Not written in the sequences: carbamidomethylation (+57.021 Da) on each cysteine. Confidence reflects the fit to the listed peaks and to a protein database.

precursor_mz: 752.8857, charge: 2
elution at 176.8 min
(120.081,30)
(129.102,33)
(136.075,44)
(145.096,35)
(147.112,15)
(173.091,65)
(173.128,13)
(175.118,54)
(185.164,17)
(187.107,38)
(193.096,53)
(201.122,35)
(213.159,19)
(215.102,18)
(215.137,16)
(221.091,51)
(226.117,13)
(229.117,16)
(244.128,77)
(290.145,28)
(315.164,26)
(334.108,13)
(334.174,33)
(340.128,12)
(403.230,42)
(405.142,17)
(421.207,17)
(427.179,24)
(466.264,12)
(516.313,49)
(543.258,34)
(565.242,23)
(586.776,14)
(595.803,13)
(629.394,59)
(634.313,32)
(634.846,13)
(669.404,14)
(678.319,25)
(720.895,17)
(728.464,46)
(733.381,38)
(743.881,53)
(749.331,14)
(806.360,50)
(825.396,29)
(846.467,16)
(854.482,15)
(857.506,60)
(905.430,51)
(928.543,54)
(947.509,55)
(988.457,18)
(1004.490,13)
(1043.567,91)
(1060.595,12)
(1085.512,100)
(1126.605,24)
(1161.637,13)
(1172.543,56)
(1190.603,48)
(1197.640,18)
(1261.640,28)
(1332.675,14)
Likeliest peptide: TAAAM[Oxidation]DAEVLLLDR
Confidence in the match: 99%
Formula: C63H109N17O23S; Theoretical neutral mass: 1503.7603 Da; Precursor mass error: -2.3 ppm; Share of listed intensity explained: 49%; Cleavages seen: 12 of 13
Fragment annotation: y1 175.118 | y2 290.145 | y3 403.230 | y4 516.313 | y5 629.394 | y6 728.464 | y7 857.506 | y8 928.543 | y9 1043.567 | y10 1190.603 | y10 2+ 595.803 | y11 1261.640 | y12 1332.675 | b2 173.091 | b3 244.128 | b4 315.164 | y10-CH4SO 1126.605 | y11-CH4SO 1197.640 | b3-H2O 226.117 | a2 145.096 | parent-H2O 2+ 743.881 | int. VL-CO 185.164 | int. EV-CO 201.122 | int. VL 213.159 | int. EV 229.117 | int. AM[Oxidation]D 334.108 | int. AAM[Oxidation]D 405.142

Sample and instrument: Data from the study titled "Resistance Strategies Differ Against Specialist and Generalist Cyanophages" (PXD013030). Experimental condition: organism: Synechococcus; treatment: cyanophage infection. Enzyme used for proteolysis: trypsin. Mass spectrometer: Q Exactive. Fragmentation method: HCD.